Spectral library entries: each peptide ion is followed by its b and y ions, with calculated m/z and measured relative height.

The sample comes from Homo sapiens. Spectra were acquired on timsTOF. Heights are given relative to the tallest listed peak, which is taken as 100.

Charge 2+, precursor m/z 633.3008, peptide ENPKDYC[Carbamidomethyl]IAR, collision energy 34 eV
359.240:16% [y3]
469.241:32% [b4]
519.271:42% [y4]
584.267:37% [b5]
682.334:40% [y5]
747.331:26% [b6]
797.361:100% [y6]
925.456:49% [y7]
1022.509:37% [y8]

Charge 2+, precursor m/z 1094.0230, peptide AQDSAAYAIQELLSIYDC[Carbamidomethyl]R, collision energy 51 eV
450.177:44% [y3]
473.199:18% [b5]
544.236:56% [b6]
613.240:58% [y4]
707.299:41% [b7]
778.337:47% [b8]
813.356:84% [y6]
926.440:29% [y7]
1039.524:100% [y8]
1374.690:42% [b13]

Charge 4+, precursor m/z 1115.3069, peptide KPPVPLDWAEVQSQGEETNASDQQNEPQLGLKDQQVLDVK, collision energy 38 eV
422.276:40% [b4]
724.383:34% [b13²⁺]
788.412:100% [b14²⁺]
816.923:65% [b15²⁺]
944.505:33% [y8]
945.965:47% [b17²⁺]
996.489:56% [b18²⁺]
1004.556:20% [b9]
1040.555:35% [y18²⁺]
1141.585:38% [y20²⁺]
1177.103:27% [y21²⁺]
1349.170:35% [y24²⁺]
1442.202:30% [y26²⁺]

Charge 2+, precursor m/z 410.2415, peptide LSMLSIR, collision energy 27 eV
332.164:32% [b3]
375.235:100% [y3]
488.319:57% [y4]
619.360:48% [y5]
706.392:63% [y6]

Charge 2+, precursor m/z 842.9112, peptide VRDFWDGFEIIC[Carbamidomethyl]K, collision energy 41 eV
307.143:52% [y2]
420.228:45% [y3]
533.312:100% [y4]
704.352:74% [b5]
819.378:27% [b6]
866.444:30% [y7]
876.400:12% [b7]
1023.468:14% [b8]
1152.511:34% [b9]
1378.679:33% [b11]

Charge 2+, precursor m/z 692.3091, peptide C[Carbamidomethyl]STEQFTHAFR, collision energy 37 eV
248.070:100% [b2]
349.118:63% [b3]
393.224:85% [y3]
478.160:48% [b4]
530.283:70% [y4]
606.219:67% [b5]
631.331:42% [y5]
778.399:49% [y6]
854.335:37% [b7]
906.458:99% [y7]
1035.501:46% [y8]
1062.431:31% [b9]

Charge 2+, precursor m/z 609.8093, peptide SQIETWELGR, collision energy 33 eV
458.225:74% [b4]
474.267:71% [y4]
660.346:9% [y5]
745.352:55% [b6]
761.394:45% [y6]
874.394:51% [b7]
890.437:100% [y7]
1003.521:11% [y8]

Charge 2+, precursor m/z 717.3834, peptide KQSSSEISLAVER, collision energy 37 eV
344.193:43% [b3]
431.225:81% [b4]
474.267:100% [y4]
518.257:8% [b5]
587.351:30% [y5]
647.299:24% [b6]
674.383:93% [y6]
760.384:65% [b7]
787.467:20% [y7]
847.416:29% [b8]
916.510:8% [y8]
960.500:86% [b9]
1003.542:36% [y9]
1090.574:67% [y10]
1130.605:22% [b11]
1177.606:77% [y11]
1305.664:9% [y12]

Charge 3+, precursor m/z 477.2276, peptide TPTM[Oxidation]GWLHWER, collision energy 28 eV
300.155:71% [b3]
490.241:100% [y3]
565.764:62% [y8²⁺]
616.287:93% [y9²⁺]
627.300:28% [y4]
740.384:36% [y5]
983.485:53% [y7]

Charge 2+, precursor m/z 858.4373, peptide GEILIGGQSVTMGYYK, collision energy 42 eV
300.155:67% [b3]
310.176:52% [y2]
413.239:90% [b4]
473.239:31% [y3]
526.324:44% [b5]
530.261:100% [y4]
583.345:92% [b6]
661.301:71% [y5]
762.349:69% [y6]
855.457:54% [b9]
861.417:66% [y7]
948.450:44% [y8]
1076.508:36% [y9]
1133.530:26% [y10]
1190.551:96% [y11]
1303.635:21% [y12]
1416.719:45% [y13]

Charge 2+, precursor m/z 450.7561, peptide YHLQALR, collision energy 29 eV
301.130:15% [b2]
359.240:18% [y3]
414.214:15% [b3]
487.299:28% [y4]
542.272:17% [b4]
600.383:100% [y5]
613.309:16% [b5]
726.393:10% [b6]
737.442:25% [y6]

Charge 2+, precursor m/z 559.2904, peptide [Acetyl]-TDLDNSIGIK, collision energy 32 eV
317.218:70% [y3]
430.302:39% [y4]
517.334:33% [y5]
631.377:22% [y6]
688.278:61% [b6]
801.362:100% [b7]

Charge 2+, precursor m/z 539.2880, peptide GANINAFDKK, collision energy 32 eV
243.109:51% [b3]
390.235:28% [y3]
470.236:27% [b5]
537.303:51% [y4]
541.273:35% [b6]
608.340:100% [y5]
688.341:28% [b7]
722.383:91% [y6]
835.467:44% [y7]
949.510:39% [y8]

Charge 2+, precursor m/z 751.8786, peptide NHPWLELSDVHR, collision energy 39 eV
252.109:100% [b2]
349.162:60% [b3]
411.246:26% [y3]
526.273:49% [y4]
535.241:47% [b4]
613.305:43% [y5]
726.389:37% [y6]
855.432:34% [y7]
890.452:13% [b7]
968.516:30% [y8]
977.484:6% [b8]
1154.595:20% [y9]
1251.648:31% [y10]